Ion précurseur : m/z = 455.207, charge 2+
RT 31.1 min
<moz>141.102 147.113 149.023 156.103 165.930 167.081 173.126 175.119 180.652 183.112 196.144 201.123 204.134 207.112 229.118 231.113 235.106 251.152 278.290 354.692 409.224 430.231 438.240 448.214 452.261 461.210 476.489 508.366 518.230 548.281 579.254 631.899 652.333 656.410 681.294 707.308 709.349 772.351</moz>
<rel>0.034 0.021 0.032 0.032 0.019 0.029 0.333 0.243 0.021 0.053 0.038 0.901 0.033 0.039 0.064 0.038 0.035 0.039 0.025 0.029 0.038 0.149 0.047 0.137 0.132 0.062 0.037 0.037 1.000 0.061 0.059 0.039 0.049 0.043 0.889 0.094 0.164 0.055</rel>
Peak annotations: 175.119 = y1+ +R, 461.210 = y4+ +GND, 231.113 = y4++, 518.230 = y5+ +G, 681.294 = y6+ +Y, 229.118 = b2+ +DL, 201.123 = a2+
Assignment: DLYGGNDR
ID confidence: 0.90
Other candidates: none
Molecular formula: C37H56N12O15; Theoretical neutral mass: 908.3988 Da; Backbone bonds with an ion: 4 of 7; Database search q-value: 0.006

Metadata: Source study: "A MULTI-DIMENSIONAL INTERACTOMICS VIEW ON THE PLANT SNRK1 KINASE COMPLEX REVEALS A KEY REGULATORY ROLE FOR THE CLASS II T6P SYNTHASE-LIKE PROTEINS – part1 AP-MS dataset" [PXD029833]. The sample under study is from Arabidopsis thaliana. Proteolysis: trypsin.